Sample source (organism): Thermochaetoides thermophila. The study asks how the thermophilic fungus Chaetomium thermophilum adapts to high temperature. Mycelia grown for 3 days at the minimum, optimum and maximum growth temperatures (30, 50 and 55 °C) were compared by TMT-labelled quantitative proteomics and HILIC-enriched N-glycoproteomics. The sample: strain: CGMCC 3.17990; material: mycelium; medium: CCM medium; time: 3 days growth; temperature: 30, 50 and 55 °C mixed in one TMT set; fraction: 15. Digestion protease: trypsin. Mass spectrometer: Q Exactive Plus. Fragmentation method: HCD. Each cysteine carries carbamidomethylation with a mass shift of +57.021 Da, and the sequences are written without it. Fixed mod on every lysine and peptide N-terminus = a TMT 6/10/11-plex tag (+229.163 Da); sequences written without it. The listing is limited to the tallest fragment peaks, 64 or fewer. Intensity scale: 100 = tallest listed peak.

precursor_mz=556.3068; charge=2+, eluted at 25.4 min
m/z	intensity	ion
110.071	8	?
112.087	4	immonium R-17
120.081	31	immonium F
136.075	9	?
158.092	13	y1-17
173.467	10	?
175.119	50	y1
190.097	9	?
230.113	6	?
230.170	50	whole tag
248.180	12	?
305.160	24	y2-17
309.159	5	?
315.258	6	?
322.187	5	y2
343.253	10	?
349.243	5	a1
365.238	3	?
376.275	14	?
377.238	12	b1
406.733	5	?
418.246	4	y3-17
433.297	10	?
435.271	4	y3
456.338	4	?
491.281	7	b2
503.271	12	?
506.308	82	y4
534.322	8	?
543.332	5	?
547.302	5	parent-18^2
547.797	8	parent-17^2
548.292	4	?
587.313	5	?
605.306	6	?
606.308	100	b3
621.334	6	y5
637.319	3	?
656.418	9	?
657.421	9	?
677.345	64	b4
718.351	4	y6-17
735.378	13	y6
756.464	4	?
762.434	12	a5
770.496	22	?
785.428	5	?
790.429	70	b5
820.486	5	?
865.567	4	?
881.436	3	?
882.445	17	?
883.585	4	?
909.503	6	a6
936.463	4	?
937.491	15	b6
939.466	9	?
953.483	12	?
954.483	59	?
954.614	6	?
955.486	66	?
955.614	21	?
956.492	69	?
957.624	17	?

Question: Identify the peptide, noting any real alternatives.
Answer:
#1 FNN(+0.98)ALFR (prob. 99%)

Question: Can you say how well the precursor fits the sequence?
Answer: Since the calculated m/z is 556.3085, the error works out to -3.1 ppm.

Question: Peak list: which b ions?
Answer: b1, b2, b3, b4, b5 and b6.